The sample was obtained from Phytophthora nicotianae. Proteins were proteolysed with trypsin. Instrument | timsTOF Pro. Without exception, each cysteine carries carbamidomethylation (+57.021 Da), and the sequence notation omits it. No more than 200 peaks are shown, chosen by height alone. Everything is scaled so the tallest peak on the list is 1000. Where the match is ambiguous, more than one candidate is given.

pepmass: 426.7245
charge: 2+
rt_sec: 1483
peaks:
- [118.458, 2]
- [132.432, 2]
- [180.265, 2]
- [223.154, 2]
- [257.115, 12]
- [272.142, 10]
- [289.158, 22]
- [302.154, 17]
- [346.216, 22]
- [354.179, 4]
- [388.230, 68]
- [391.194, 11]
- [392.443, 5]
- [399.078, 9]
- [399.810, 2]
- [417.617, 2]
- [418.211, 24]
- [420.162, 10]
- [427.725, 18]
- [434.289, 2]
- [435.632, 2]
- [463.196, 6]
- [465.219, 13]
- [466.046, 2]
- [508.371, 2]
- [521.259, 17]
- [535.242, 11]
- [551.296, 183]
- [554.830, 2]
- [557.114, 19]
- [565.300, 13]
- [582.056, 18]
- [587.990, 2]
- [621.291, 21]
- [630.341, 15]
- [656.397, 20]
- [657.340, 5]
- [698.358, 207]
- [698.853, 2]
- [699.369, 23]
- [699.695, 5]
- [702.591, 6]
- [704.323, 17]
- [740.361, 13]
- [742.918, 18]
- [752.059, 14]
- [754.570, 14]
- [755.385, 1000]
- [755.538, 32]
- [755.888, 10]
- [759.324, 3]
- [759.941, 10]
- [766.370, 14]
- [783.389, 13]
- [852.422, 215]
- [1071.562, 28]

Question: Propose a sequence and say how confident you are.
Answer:
* PGFYVNR, 99%

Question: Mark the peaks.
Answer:
289.158,y2
302.154,b3
388.230,y3
418.211,precursor-NH3 2+
465.219,b4
551.296,y4
698.358,y5
755.385,y6

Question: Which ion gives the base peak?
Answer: m/z 755.385 is y6: the last 6 residues (GFYVNR), charge 1+.